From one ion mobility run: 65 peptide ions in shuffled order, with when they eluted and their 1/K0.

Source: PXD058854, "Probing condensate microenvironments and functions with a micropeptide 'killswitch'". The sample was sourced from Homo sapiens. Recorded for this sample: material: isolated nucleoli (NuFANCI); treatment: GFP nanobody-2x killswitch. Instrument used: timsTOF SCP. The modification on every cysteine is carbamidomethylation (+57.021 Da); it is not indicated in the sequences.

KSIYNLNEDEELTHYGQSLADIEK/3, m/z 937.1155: 41.0 min, 1/K0 1.084
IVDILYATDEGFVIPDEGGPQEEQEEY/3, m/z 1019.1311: 59.2 min, 1/K0 1.026
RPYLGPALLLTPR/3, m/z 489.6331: 43.1 min, 1/K0 0.805
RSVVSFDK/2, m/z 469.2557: 17.3 min, 1/K0 0.786
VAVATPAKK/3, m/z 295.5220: 11.5 min, 1/K0 0.646
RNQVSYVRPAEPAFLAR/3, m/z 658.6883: 30.8 min, 1/K0 0.866
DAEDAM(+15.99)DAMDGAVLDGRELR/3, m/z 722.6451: 36.1 min, 1/K0 0.967
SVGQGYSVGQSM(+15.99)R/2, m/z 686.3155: 15.6 min, 1/K0 0.937
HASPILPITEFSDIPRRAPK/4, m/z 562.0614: 39.9 min, 1/K0 0.836
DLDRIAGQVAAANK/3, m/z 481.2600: 27.6 min, 1/K0 0.758
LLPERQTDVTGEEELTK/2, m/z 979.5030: 26.4 min, 1/K0 1.171
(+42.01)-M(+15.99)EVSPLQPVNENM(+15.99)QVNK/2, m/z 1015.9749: 32.4 min, 1/K0 1.134
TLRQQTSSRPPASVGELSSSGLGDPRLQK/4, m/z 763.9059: 28.8 min, 1/K0 1.044
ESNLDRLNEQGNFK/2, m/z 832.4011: 22.9 min, 1/K0 1.072
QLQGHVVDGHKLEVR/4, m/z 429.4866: 18.5 min, 1/K0 0.740
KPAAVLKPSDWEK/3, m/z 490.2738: 22.7 min, 1/K0 0.831
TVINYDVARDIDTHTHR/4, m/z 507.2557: 28.2 min, 1/K0 0.734
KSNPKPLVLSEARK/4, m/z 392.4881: 13.4 min, 1/K0 0.737
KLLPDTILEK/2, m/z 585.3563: 34.4 min, 1/K0 0.916
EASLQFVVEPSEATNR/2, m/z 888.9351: 38.2 min, 1/K0 1.081
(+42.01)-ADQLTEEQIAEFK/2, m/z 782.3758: 42.4 min, 1/K0 1.049
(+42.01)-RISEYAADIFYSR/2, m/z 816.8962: 30.5 min, 1/K0 1.040
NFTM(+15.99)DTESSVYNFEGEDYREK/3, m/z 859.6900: 33.5 min, 1/K0 1.016
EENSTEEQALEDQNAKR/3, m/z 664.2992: 15.3 min, 1/K0 0.896
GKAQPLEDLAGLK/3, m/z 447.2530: 33.1 min, 1/K0 0.721
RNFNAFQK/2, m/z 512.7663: 16.4 min, 1/K0 0.838
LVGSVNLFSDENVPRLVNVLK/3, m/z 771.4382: 54.5 min, 1/K0 0.973
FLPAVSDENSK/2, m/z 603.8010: 24.9 min, 1/K0 0.892
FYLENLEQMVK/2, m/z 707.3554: 49.4 min, 1/K0 1.046
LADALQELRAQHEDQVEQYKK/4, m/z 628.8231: 28.9 min, 1/K0 0.857
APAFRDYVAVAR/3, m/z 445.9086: 29.5 min, 1/K0 0.779
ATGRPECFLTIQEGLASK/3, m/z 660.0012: 37.7 min, 1/K0 0.849
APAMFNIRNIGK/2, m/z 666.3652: 34.6 min, 1/K0 0.978
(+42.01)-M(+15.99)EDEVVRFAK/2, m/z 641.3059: 29.7 min, 1/K0 0.955
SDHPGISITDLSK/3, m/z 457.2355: 29.9 min, 1/K0 0.714
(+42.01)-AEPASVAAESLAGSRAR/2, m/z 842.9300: 33.9 min, 1/K0 1.152
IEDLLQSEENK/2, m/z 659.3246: 28.1 min, 1/K0 0.939
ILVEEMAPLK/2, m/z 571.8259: 38.8 min, 1/K0 0.888
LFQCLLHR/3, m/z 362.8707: 32.6 min, 1/K0 0.658
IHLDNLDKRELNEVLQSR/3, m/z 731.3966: 38.7 min, 1/K0 0.894
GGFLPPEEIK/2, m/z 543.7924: 34.4 min, 1/K0 0.828
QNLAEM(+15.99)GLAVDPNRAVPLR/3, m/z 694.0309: 36.6 min, 1/K0 0.948
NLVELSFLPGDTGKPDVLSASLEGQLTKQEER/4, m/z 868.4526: 53.4 min, 1/K0 1.112
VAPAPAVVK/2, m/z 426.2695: 18.1 min, 1/K0 0.783
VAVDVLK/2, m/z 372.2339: 25.7 min, 1/K0 0.706
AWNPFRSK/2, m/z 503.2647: 26.9 min, 1/K0 0.826
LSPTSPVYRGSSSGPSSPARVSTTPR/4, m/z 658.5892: 40.3 min, 1/K0 0.897
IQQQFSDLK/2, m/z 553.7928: 22.5 min, 1/K0 0.885
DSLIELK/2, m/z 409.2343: 31.8 min, 1/K0 0.770
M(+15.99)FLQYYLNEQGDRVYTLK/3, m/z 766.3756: 42.9 min, 1/K0 0.984
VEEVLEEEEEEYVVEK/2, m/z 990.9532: 36.3 min, 1/K0 1.153
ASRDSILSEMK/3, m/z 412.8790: 25.0 min, 1/K0 0.708
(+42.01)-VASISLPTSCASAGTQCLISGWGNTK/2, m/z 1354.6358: 54.4 min, 1/K0 1.336
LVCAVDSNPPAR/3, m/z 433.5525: 21.7 min, 1/K0 0.693
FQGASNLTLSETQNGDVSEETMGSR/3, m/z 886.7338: 33.3 min, 1/K0 0.979
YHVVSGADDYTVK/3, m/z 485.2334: 20.6 min, 1/K0 0.747
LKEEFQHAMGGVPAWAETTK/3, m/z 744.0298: 34.7 min, 1/K0 0.908
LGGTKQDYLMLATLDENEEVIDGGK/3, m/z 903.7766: 47.4 min, 1/K0 1.013
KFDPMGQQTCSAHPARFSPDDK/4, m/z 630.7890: 22.8 min, 1/K0 0.872
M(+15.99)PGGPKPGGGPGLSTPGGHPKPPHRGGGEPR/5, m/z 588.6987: 15.5 min, 1/K0 0.888
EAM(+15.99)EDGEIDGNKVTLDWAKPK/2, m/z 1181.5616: 32.3 min, 1/K0 1.229
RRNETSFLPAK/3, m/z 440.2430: 17.6 min, 1/K0 0.784
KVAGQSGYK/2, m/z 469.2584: 12.9 min, 1/K0 0.783
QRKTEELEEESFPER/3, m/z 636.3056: 20.2 min, 1/K0 0.844
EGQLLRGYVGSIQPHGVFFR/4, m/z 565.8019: 43.1 min, 1/K0 0.877